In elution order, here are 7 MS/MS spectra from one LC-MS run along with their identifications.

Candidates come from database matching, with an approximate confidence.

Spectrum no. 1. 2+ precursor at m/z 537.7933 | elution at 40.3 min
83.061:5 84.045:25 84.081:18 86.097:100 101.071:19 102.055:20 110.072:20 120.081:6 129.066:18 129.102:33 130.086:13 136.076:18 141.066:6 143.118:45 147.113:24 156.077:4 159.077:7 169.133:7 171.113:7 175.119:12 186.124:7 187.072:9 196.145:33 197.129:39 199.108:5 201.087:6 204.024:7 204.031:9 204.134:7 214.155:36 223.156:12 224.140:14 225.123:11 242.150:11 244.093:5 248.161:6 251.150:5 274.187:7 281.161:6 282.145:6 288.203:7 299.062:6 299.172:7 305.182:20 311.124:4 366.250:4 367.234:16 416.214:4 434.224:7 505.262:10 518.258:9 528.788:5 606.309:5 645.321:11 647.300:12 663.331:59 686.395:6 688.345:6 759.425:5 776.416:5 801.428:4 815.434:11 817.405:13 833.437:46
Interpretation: QLGIGTAEGTK (99%)
Labelled peaks:
| m/z | ion |
|---|---|
| 84.045 | imm. E-H2O |
| 84.081 | imm. K-NH3 |
| 86.097 | imm. L/I |
| 101.071 | a1 |
| 102.055 | imm. E |
| 129.102 | y1-H2O |
| 130.086 | y1-NH3 |
| 141.066 | internal GT-H2O |
| 143.118 | internal LG-CO |
| 147.113 | y1 |
| 159.077 | internal GT |
| 171.113 | internal LG |
| 187.072 | internal EG |
| 201.087 | internal AE |
| 214.155 | a2 |
| 224.140 | b2-H2O |
| 225.123 | b2-NH3 |
| 242.150 | b2 |
| 248.161 | y2 |
| 281.161 | b3-H2O |
| 282.145 | b3-NH3 |
| 299.172 | b3 |
| 305.182 | y3 |
| 416.214 | y4-H2O |
| 434.224 | y4 |
| 505.262 | y5 |
| 528.788 | p-H2O++ |
| 606.309 | y6 |
| 645.321 | y7-H2O |
| 663.331 | y7 |
| 776.416 | y8 |
| 833.437 | y9 |

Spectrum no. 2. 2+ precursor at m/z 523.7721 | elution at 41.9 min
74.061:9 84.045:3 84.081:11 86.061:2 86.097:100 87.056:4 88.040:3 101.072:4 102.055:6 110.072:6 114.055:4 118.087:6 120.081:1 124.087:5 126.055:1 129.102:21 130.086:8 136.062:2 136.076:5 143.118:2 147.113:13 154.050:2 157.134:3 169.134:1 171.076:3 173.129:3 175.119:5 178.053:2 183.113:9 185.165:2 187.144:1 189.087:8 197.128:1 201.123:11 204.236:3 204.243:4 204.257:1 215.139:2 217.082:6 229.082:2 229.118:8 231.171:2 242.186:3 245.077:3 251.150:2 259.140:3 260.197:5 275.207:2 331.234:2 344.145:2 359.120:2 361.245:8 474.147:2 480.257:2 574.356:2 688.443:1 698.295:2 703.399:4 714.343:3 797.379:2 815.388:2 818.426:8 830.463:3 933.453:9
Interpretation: LDDENVTLK (99%)
Labelled peaks:
| m/z | ion |
|---|---|
| 74.061 | imm. T |
| 84.045 | imm. E-H2O |
| 84.081 | imm. K-NH3 |
| 86.097 | imm. L/I |
| 87.056 | imm. N |
| 88.040 | imm. D |
| 102.055 | imm. E |
| 129.102 | y1-H2O |
| 130.086 | y1-NH3 |
| 147.113 | y1 |
| 187.144 | internal TL-CO |
| 197.128 | internal TL-H2O |
| 201.123 | a2 |
| 215.139 | internal TL |
| 217.082 | internal DE-CO |
| 229.118 | b2 |
| 242.186 | y2-H2O |
| 245.077 | internal DE |
| 260.197 | y2 |
| 344.145 | b3 |
| 359.120 | internal DEN |
| 361.245 | y3 |
| 474.147 | internal DDEN |
| 574.356 | y5 |
| 703.399 | y6 |
| 818.426 | y7 |
| 933.453 | y8 |

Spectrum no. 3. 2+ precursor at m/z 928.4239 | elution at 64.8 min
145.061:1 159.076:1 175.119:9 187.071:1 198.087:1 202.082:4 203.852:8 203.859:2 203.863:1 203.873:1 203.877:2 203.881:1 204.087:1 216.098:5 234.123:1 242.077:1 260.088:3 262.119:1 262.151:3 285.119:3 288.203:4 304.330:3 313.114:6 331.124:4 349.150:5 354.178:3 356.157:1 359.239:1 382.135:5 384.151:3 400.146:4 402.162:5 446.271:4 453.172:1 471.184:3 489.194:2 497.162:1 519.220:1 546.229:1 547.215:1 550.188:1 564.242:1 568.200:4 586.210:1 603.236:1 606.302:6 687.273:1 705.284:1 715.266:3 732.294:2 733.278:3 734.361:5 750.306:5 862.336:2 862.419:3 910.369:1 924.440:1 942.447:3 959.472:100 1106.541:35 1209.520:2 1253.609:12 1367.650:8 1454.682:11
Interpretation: ADSGASNFFPQQC(cam)SALR (99%)
Labelled peaks:
| m/z | ion |
|---|---|
| 145.061 | internal SG |
| 159.076 | a2 |
| 175.119 | y1 |
| 187.071 | b2 |
| 198.087 | internal SGA-H2O |
| 202.082 | internal SN |
| 216.098 | internal SGA |
| 234.123 | internal NF-CO |
| 242.077 | internal DSG-H2O |
| 260.088 | internal DSG |
| 262.119 | internal NF |
| 288.203 | y2 |
| 313.114 | b4-H2O |
| 331.124 | b4 |
| 349.150 | internal SNF |
| 354.178 | internal PQQ |
| 359.239 | y3 |
| 384.151 | b5-H2O |
| 402.162 | b5 |
| 446.271 | y4 |
| 471.184 | b6-H2O |
| 489.194 | b6 |
| 586.210 | b7-NH3 |
| 603.236 | b7 |
| 606.302 | y5 |
| 732.294 | b8-H2O |
| 733.278 | b8-NH3 |
| 734.361 | y6 |
| 750.306 | b8 |
| 862.419 | y7 |
| 942.447 | y8-NH3 |
| 959.472 | y8 |
| 1106.541 | y9 |
| 1253.609 | y10 |
| 1367.650 | y11 |
| 1454.682 | y12 |

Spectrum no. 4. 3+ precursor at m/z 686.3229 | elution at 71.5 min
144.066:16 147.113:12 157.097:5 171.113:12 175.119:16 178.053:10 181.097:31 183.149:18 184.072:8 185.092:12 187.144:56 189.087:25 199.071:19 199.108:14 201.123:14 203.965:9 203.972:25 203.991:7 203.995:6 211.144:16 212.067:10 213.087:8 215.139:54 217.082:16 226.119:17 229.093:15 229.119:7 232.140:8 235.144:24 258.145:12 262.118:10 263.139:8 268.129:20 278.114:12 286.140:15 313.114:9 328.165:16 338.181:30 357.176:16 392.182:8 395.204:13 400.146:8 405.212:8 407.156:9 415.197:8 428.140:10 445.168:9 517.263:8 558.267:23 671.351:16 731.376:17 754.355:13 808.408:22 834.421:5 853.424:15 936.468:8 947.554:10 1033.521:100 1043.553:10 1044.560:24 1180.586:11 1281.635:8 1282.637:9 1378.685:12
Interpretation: DTNNFSPTFPQHLYYGR (99%)
Labelled peaks:
| m/z | ion |
|---|---|
| 175.119 | y1 |
| 189.087 | a2 |
| 199.071 | b2-H2O |
| 217.082 | b2 |
| 232.140 | y2 |
| 268.129 | internal SPT-H2O |
| 286.140 | internal SPT |
| 313.114 | b3-H2O |
| 395.204 | y3 |
| 428.140 | b4-NH3 |
| 445.168 | b4 |
| 517.263 | y8++ |
| 558.267 | y4 |
| 671.351 | y5 |
| 808.408 | y6 |
| 936.468 | y7 |
| 1033.521 | y8 |
| 1180.586 | y9 |
| 1281.635 | y10 |
| 1282.637 | y10 iso1 |
| 1378.685 | y11 |

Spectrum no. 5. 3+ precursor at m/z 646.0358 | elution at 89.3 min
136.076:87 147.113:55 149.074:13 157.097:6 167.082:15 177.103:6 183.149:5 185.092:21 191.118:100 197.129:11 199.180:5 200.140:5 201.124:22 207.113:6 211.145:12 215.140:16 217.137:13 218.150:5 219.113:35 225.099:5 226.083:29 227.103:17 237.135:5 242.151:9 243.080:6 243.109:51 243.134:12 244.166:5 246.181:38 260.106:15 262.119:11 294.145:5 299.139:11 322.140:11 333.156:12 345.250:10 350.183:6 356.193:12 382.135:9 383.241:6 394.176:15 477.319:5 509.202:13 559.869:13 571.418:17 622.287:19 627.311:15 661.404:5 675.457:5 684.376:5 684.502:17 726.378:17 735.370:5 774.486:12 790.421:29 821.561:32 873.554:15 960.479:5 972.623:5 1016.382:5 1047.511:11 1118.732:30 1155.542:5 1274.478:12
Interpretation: AFNQLEDPSIHLLLVVK (99%)
Labelled peaks:
| m/z | ion |
|---|---|
| 147.113 | y1 |
| 191.118 | a2 |
| 219.113 | b2 |
| 246.181 | y2 |
| 333.156 | b3 |
| 345.250 | y3 |
| 356.193 | internal NQL |
| 477.319 | internal IHLL |
| 559.869 | y10++ |
| 571.418 | y5 |
| 661.404 | internal PSIHLL |
| 684.502 | y6 |
| 821.561 | y7 |
| 1118.732 | y10 |

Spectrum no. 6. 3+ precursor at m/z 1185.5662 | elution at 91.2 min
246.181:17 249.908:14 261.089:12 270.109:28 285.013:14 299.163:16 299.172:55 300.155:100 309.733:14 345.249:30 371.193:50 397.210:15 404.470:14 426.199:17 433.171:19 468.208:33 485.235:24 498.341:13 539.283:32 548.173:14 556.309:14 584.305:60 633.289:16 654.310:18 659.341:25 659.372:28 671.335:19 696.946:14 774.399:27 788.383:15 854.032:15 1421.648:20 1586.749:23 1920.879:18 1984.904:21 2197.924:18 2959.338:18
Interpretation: ADLANVSPGDYILEINGYSAANM(ox)THFDAQDVVK (90%)
Labelled peaks:
| m/z | ion |
|---|---|
| 246.181 | y2 |
| 270.109 | internal PGD |
| 299.172 | internal LAN |
| 300.155 | b3 |
| 345.249 | y3 |
| 371.193 | b4 |
| 433.171 | internal PGDY |
| 468.208 | b5-NH3 |
| 485.235 | b5 |
| 556.309 | a6 |
| 584.305 | b6 |
| 654.310 | b7-NH3 |
| 659.341 | internal PGDYIL |
| 659.372 | y6 |
| 671.335 | b7 |
| 774.399 | y7 |

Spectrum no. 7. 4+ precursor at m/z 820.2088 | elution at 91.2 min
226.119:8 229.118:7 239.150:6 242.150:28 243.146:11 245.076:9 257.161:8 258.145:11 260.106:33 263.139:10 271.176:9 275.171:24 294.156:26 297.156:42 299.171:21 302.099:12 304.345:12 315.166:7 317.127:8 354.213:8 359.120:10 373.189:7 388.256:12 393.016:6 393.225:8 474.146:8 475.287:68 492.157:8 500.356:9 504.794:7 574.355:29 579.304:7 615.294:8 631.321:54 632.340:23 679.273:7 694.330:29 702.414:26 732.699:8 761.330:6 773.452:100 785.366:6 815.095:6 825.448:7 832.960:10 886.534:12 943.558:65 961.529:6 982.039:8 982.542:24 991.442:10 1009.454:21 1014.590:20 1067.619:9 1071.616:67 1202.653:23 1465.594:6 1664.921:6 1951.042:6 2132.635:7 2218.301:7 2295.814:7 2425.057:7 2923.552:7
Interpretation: KNPYGAPQKPVNTVAVIGAGLMGAGIAQVSLQK (90%)
Labelled peaks:
| m/z | ion |
|---|---|
| 226.119 | b2-NH3 |
| 242.150 | internal LQ |
| 243.146 | b2 |
| 257.161 | y2-H2O |
| 258.145 | y2-NH3 |
| 260.106 | internal MGA |
| 275.171 | y2 |
| 297.156 | internal APQ |
| 299.171 | internal AQV |
| 315.166 | internal VNT |
| 317.127 | internal MGAG |
| 354.213 | internal PQK |
| 373.189 | internal AGLM |
| 388.256 | y3 |
| 475.287 | y4 |
| 574.355 | y5 |
| 631.321 | b6 |
| 702.414 | y6 |
| 773.452 | y7 |
| 832.960 | b16++ |
| 886.534 | y8 |
| 943.558 | y9 |
| 982.039 | b20++ |
| 1014.590 | y10 |
| 1071.616 | y11 |
| 1202.653 | y12 |
| 1664.921 | b16 |

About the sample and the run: Digested with trypsin. Instrument used: Q Exactive.